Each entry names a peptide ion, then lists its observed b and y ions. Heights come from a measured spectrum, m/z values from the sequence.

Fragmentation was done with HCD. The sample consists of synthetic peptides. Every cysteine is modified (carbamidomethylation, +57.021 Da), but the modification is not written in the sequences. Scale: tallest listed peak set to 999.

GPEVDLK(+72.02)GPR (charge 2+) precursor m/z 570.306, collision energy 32
155.0815 779 b(2)
175.1190 197 y(1)
272.1717 96 y(2)
284.1241 678 b(3)
321.7003 8 y(5)++
329.1932 471 y(3)
379.2138 8 y(6)++
383.1925 83 b(4)
493.2693 3 y(8)++
498.2195 57 b(5)
529.3093 223 y(4)
541.7957 142 y(9)++
611.3035 28 b(6)
642.3933 352 y(5)
757.4203 999 y(6)
811.4196 15 b(7)
856.4887 591 y(7)
985.5313 370 y(8)

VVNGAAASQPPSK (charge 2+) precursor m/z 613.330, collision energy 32
147.1128 83 y(1)
199.1441 367 b(2)
234.1448 7 y(2)
313.1870 82 b(3)
331.1976 83 y(3)
370.2085 52 b(4)
393.2112 11 y(8)++
428.2504 999 y(4)
441.2456 40 b(5)
457.2405 4 y(10)++
512.2827 14 b(6)
514.2620 36 y(11)++
556.3090 58 y(5)
563.7962 12 y(12)++
583.3198 4 b(7)
643.3409 229 y(6)
670.3519 3 b(8)
714.3781 333 y(7)
785.4152 472 y(8)
798.4105 1 b(9)
856.4523 105 y(9)
895.4632 6 b(10)
913.4738 201 y(10)
1027.5167 254 y(11)
1126.5851 22 y(12)

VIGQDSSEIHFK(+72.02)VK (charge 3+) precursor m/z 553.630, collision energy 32
147.1128 340 y(1)
213.1598 468 b(2)
246.1812 158 y(2)
270.1812 62 b(3)
365.7159 52 y(5)++
422.2580 85 y(6)++
446.2973 149 y(3)
513.2667 13 b(5)
530.2953 65 y(8)++
573.8113 153 y(9)++
593.3657 261 y(4)
600.2988 2 b(6)
631.3248 232 y(10)++
687.3308 108 b(7)
695.3541 87 y(11)++
707.3541 32 b(12)++
723.8648 999 y(12)++
730.4246 332 y(5)
780.4069 104 y(13)++
843.5087 200 y(6)
972.5513 104 y(7)
1059.5834 146 y(8)
1146.6154 146 y(9)
1261.6423 237 y(10)
1389.7009 3 y(11)
1446.7223 2 y(12)

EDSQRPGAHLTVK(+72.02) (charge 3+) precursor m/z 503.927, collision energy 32
110.0706 657 y(1)++
219.1339 19 y(1)
245.0768 169 b(2)
318.2024 13 y(2)
332.1089 21 b(3)
335.2001 650 y(5)++
357.1643 31 b(6)++
370.7187 78 y(6)++
399.2294 21 y(7)++
447.7558 321 y(8)++
489.7230 86 b(9)++
525.8063 337 y(9)++
532.3341 511 y(4)
546.2651 7 b(10)++
589.8356 187 y(10)++
616.2686 41 b(5)
633.3517 999 y(11)++
669.3930 216 y(5)
690.8651 610 y(12)++
713.3213 13 b(6)
770.3428 58 b(7)
797.4516 107 y(7)
841.3799 58 b(8)
894.5043 214 y(8)
978.4388 5 b(9)

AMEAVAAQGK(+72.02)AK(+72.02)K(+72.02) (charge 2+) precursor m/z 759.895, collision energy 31
203.0849 462 b(2)
219.1339 945 y(1)
332.1275 497 b(3)
403.1646 522 b(4)
419.2500 999 y(2)
438.2453 2 y(6)++
490.2871 406 y(3)
502.2330 199 b(5)
515.2553 20 b(10)++
573.2701 147 b(6)
644.3073 137 b(7)
690.4033 78 y(4)
724.3767 5 y(12)++
747.4247 190 y(5)
772.3658 41 b(8)
829.3873 49 b(9)
875.4833 97 y(6)
946.5204 90 y(7)
1017.5575 113 y(8)
1029.5033 34 b(10)
1100.5405 16 b(11)
1116.6259 21 y(9)
1187.6631 6 y(10)
1300.6566 18 b(12)
1316.7056 1 y(11)

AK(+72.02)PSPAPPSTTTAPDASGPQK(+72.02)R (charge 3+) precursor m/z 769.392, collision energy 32
175.1190 197 y(1)
252.1505 6 y(3)++
272.1605 752 b(2)
300.6768 45 y(4)++
329.1876 31 y(5)++
369.2133 13 b(3)
372.7036 28 y(6)++
375.2350 5 y(2)
408.2221 10 y(7)++
456.2453 64 b(4)
503.2936 4 y(3)
503.7638 16 b(10)++
514.2620 425 y(9)++
549.7805 21 y(10)++
553.2980 41 b(5)
600.3044 8 y(11)++
600.3464 120 y(4)
604.8115 3 b(12)++
624.3351 326 b(6)
657.3679 290 y(5)
721.3879 25 b(7)
744.3999 140 y(6)
793.3945 25 y(15)++
815.4370 258 y(7)
818.4407 8 b(8)
825.4045 2 b(17)++
841.9208 370 y(16)++
902.4416 19 b(19)++
905.4727 13 b(9)
925.9658 6 y(18)++
930.4639 109 y(8)
1006.5204 19 b(10)
1018.0082 61 y(20)++
1027.5167 999 y(9)
1066.5289 3 b(21)++
1098.5538 69 y(10)
1199.6014 118 y(11)
1208.6157 13 b(12)
1279.6528 40 b(13)
1300.6492 18 y(12)
1488.7289 3 y(14)
1491.7325 6 b(15)
1585.7816 29 y(15)
1682.8344 11 y(16)

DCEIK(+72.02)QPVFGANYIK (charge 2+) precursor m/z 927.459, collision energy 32
147.1128 118 y(1)
260.1969 41 y(2)
423.2602 285 y(3)
456.2529 6 y(8)++
472.2131 2 b(7)++
504.7793 22 y(9)++
537.3031 245 y(4)
568.8086 15 y(10)++
608.3402 89 y(5)
665.3617 192 y(6)
725.4086 6 y(12)++
812.4301 255 y(7)
911.4985 139 y(8)
1008.5513 999 y(9)
1136.6099 62 y(10)
1317.6144 4 b(11)
1336.7260 202 y(11)
1449.8101 50 y(12)

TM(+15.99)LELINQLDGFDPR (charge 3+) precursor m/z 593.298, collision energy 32
175.1190 36 y(1)
249.0903 101 b(2)
272.1717 999 y(2)
387.1987 14 y(3)
491.2170 125 b(4)
591.2885 148 y(5)
604.3011 147 b(5)
706.3155 159 y(6)
717.3851 10 b(6)
819.3995 26 y(7)

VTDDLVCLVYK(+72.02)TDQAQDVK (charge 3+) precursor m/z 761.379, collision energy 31
147.1128 321 y(1)
201.1234 316 b(2)
245.1370 16 y(4)++
246.1812 300 y(2)
316.1503 66 b(3)
344.6848 9 y(6)++
361.2082 186 y(3)
431.1772 142 b(4)
452.7222 31 y(8)++
489.2667 184 y(4)
544.2613 371 b(5)
552.7802 87 y(9)++
560.3038 186 y(5)
634.3119 105 y(10)++
643.3297 231 b(6)
688.3624 230 y(6)
689.8498 2 b(11)++
740.3881 26 y(12)++
797.8871 12 b(13)++
803.3604 15 b(7)
803.3893 577 y(7)
869.9376 1 y(14)++
904.4371 999 y(8)
1041.5066 4 y(17)++
1104.5531 358 y(9)
1267.6165 553 y(10)
1366.6849 66 y(11)
1479.7689 18 y(12)

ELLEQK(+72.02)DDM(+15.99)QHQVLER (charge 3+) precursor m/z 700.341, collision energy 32
175.1190 999 y(1)
243.1339 927 b(2)
304.1616 138 y(2)
391.2194 46 y(6)++
417.2456 201 y(3)
485.2606 144 b(4)
516.3140 396 y(4)
528.7664 117 y(8)++
586.2798 176 y(9)++
643.7933 591 y(10)++
644.3726 179 y(5)
728.3246 12 b(11)++
743.8514 629 y(11)++
781.4315 237 y(6)
807.8807 213 y(12)++
872.4020 105 y(13)++
898.4302 22 b(14)++
909.4901 69 y(7)
928.9440 366 y(14)++
1056.5255 103 y(8)
1171.5525 29 y(9)
1286.5793 74 y(10)

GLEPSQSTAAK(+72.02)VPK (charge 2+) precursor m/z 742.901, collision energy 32
147.1128 422 y(1)
171.1128 815 b(2)
244.1656 759 y(2)
300.1554 190 b(3)
343.2340 237 y(3)
501.2849 23 y(9)++
543.3501 117 y(4)
544.8010 24 y(10)++
593.3273 999 y(11)++
612.2988 132 b(6)
614.3872 175 y(5)
657.8486 32 y(12)++
685.4243 263 y(6)
786.4720 143 y(7)
800.3785 69 b(8)
873.5040 401 y(8)
1001.5626 125 y(9)
1088.5946 177 y(10)
1185.6473 407 y(11)
1241.6372 8 b(12)
1314.6899 9 y(12)

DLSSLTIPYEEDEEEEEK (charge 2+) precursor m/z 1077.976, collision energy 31
147.1128 12 y(1)
229.1183 125 b(2)
276.1554 27 y(2)
316.1503 57 b(3)
403.1823 33 b(4)
405.1980 14 y(3)
516.2664 50 b(5)
534.2406 28 y(4)
617.3141 109 b(6)
663.2832 23 y(5)
713.2806 31 y(11)++
730.3981 25 b(7)
769.8227 13 y(12)++
792.3257 45 y(6)
907.3527 46 y(7)
1036.3953 29 y(8)
1165.4379 24 y(9)
1248.5994 2 b(11)
1328.5012 22 y(10)
1363.6263 2 b(12)
1425.5540 999 y(11)
1538.6381 94 y(12)
1639.6858 76 y(13)

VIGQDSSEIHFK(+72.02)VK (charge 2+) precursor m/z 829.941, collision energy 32
147.1128 999 y(1)
213.1598 807 b(2)
246.1812 431 y(2)
270.1812 323 b(3)
398.2398 113 b(4)
446.2973 486 y(3)
513.2667 76 b(5)
573.8113 66 y(9)++
593.3657 566 y(4)
607.2960 18 b(11)++
631.3248 192 y(10)++
695.3541 63 y(11)++
723.8648 874 y(12)++
730.4246 759 y(5)
780.4069 107 y(13)++
843.5087 116 y(6)
929.4575 11 b(9)
972.5513 115 y(7)
1059.5834 194 y(8)
1066.5164 111 b(10)
1146.6154 587 y(9)
1213.5848 156 b(11)
1261.6423 603 y(10)
1389.7009 69 y(11)
1413.7009 33 b(12)
1446.7223 520 y(12)
1559.8064 32 y(13)